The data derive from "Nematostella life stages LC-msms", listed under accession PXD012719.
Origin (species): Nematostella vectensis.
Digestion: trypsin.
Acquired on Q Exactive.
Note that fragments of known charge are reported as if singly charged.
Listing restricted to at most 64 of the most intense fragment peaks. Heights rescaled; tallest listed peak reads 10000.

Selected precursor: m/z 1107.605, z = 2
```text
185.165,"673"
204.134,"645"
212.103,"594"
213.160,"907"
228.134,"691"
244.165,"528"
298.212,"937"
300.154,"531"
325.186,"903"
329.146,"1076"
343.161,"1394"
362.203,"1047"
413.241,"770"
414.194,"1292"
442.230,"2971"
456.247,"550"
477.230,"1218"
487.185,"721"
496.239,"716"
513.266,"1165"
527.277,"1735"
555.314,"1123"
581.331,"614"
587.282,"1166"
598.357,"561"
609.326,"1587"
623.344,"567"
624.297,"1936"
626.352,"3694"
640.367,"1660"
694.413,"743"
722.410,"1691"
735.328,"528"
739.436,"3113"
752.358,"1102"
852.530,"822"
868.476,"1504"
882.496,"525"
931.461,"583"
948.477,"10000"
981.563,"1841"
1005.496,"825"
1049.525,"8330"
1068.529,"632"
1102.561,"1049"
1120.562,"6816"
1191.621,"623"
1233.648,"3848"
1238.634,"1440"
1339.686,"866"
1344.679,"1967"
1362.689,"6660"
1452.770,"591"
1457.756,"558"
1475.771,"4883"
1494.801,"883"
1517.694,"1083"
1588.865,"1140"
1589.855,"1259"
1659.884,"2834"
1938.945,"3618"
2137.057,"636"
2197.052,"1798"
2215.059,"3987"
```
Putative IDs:
#1 IVNDIALIELATPVQFDSAGK [high]
Modified residues: none
Chemical formula: C100H164N24O32
Calculated monoisotopic mass: 2213.1943 Da
Matched intensity: 72%
Bonds covered: 15 of 20
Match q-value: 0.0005
Source protein: Peptidase S1 domain-containing protein (NEMVEDRAFT_v1g25219, A7RW61)
Order not fixed by the main ion series: I1-V2, N3-D4, P13-V14, S18-A19, G20-K21
Peak identities:
185.17 → a2
204.13 → y2
213.16 → b2
228.13 → internal-VQ
298.21 → internal-IAL
300.15 → internal-DIA
325.19 → internal-PVQ
329.15 → internal-VND
343.16 → internal-NDI
362.20 → y4
413.24 → internal-DIAL
442.23 → b4
477.23 → y5
555.31 → b5
587.28 → internal-PVQFD
598.36 → a6
609.33 → b6-17
624.30 → y6
626.35 → b6
722.41 → b7-17
735.33 → y7-17
739.44 → b7
752.36 → y7
948.48 → y9
981.56 → b9
1049.53 → y10
1102.56 → y11-18
1120.56 → y11
1233.65 → y12
1344.68 → y13-18
1362.69 → y13
1457.76 → y14-18
1475.77 → y14
1588.87 → y15
1589.86 → y15 13C
1659.88 → y16